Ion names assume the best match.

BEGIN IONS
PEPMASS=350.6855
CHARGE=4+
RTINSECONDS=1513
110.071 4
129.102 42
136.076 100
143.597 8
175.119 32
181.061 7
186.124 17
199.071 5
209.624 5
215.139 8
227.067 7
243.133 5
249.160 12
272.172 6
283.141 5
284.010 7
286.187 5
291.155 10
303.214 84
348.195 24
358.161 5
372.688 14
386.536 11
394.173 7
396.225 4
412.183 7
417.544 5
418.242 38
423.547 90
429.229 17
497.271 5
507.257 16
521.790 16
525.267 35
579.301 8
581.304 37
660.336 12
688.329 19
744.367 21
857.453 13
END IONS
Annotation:
y(1)+ 175.119
y(2)+ 303.214
y(3)+ 418.242
y(3)++ 209.624
y(4)+ 581.304
y(4)++ 291.155
y(5)+ 744.367
y(5)++ 372.688
y(6)+ 857.453
y(6)++ 429.229
y(8)++ 521.790
y(8)+++ 348.195
y(9)++ 579.301
y(9)+++ 386.536
b(2)+ 243.133
b(3)+ 358.161
y(2)-NH3+ 286.187
y(2)-NH3++ 143.597
b(5)-H2O+ 525.267
a(2)+ 215.139
int(GK) 186.124
Imm-Y 136.076
Suggested sequence: IEDGKLYYDKR
Reliability: high
Modified residues: none | Monoisotopic mass: 1398.7143 Da | Precursor error: -1.0 ppm | Matched intensity: 66% | Order not fixed by the main ion series: I1-E2, G4-K5

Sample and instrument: The specimen is from Homo sapiens. Protein digestion was performed with trypsin. Peptide fragmentation: HCD.